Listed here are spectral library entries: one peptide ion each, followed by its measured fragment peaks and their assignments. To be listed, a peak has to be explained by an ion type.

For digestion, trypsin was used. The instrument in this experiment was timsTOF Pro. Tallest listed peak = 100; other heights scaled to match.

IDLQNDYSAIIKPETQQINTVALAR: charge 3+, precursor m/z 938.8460
342.203 8 b3+
682.300 6 b6-NH3+
699.329 20 b6+
712.386 6 y13-NH3++
744.437 18 y7+
784.942 23 y14++
785.443 33 y14++ isotope
857.515 8 y8+
898.028 12 y16++
985.581 10 y9+
1357.690 6 b12-NH3+
1440.779 39 y13+
1681.949 25 y15+
1953.113 54 y18+
2116.172 24 y19+
2231.198 48 y20+
2345.240 60 y21+
2456.267 18 b22+
2473.296 28 y22+
2586.387 24 y23+
2814.504 100 precursor+
Conf.: 90%